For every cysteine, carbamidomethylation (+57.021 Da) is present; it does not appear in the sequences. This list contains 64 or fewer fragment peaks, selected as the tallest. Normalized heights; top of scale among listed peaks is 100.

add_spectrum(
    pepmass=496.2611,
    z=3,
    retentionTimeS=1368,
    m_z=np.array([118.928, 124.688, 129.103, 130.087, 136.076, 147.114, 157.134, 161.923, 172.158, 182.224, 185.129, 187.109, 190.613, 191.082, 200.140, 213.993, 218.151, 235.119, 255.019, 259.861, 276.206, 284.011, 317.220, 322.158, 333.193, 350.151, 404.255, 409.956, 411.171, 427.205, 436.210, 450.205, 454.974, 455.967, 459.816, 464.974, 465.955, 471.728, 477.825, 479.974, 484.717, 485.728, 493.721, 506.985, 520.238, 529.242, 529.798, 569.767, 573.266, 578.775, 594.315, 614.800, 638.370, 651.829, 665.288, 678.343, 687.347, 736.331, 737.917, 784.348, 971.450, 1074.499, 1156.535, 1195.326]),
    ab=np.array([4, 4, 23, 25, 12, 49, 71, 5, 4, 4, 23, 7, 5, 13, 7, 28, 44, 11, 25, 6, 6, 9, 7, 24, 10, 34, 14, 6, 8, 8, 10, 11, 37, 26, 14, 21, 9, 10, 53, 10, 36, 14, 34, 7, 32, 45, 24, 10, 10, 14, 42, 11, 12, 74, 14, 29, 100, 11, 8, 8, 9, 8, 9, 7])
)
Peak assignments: 129.103 y_1-H2O; 130.087 y_1-NH3; 136.076 imm(Y); 147.114 y_1; 157.134 a_2; 185.129 b_2; 187.109 int. SV; 200.140 y_2-H2O; 218.151 y_2; 235.119 int. PH; 317.220 y_3; 404.255 y_4; 529.798 y_9^2+; 594.315 y_10^2+; 638.370 y_6; 651.829 y_11^2+; 678.343 y_12-H2O^2+; 687.347 y_12^2+
Shortlist:
#1 IAN[Deamidated]ETRYPHSVAK 0.99
Modifications: deamidation on N3; Elemental formula: C65H103N19O21; Explained intensity: 45%; Bond coverage: 9 of 12; Protein match: Beta-glucuronidase (GUSB, P08236); Residues: 629-641; Observed mass: 1485.761 Da; Residues the ladder does not order: T5-Y7, P8-H9

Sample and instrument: The sample was prepared from Homo sapiens. Digestion enzyme: trypsin. Which fragmentation method? HCD.